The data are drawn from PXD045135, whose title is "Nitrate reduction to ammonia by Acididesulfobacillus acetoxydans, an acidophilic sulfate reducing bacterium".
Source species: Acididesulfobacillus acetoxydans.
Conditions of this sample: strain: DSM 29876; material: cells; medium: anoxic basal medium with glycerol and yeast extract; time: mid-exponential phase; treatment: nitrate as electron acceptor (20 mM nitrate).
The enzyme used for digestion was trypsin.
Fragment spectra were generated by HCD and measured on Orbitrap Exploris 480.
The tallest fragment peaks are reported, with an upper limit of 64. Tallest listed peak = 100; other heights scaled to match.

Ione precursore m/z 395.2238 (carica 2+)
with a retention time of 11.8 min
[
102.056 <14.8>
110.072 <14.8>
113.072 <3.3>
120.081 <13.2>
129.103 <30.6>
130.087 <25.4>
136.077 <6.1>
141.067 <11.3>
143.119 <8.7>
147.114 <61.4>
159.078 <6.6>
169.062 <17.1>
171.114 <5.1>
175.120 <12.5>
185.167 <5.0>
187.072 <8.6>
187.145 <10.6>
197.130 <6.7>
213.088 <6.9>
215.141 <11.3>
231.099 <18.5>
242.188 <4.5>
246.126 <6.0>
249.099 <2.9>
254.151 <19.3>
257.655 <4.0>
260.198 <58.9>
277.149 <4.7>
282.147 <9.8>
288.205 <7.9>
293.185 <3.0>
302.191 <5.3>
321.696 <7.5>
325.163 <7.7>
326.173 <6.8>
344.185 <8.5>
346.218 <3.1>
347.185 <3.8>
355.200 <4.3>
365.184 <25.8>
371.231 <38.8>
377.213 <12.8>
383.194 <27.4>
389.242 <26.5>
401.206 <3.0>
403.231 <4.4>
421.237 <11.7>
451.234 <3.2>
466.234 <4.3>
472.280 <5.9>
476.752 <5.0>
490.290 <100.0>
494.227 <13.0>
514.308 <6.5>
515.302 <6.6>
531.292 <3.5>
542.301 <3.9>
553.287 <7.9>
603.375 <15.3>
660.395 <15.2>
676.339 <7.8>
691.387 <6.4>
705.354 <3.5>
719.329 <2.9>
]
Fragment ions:
147.114,y1
260.198,y2
389.242,y3
490.290,y4
603.375,y5
302.191,y5^2
660.395,y6
187.072,b2
401.206,b4
129.103,y1-H2O
130.087,y1-NH3
242.188,y2-H2O
371.231,y3-H2O
472.280,y4-H2O
293.185,y5-H2O^2
321.696,y6-H2O^2
169.062,b2-H2O
282.147,b3-H2O
383.194,b4-H2O
102.056,a1
159.078,a2
143.119,internal GL-CO
171.114,internal GL
187.145,internal LT-CO
197.130,internal LT-H2O
213.088,internal TE-H2O
215.141,internal LT
231.099,internal TE
326.173,internal LTE-H2O
344.185,internal LTE
Candidate peptides:
- EGLTEIK (confident, 99%)
Chemical formula: C34H60N8O13
Monoisotopic mass: 788.4280 Da
Precursor error: +6.4 ppm
Explained intensity: 69%
Bond coverage: 6 of 6
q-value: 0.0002
Protein match: Protein GrpE (grpE, A0A8S0VVF0)
Measured neutral mass: 788.433 Da
Order not shown by the fragments: none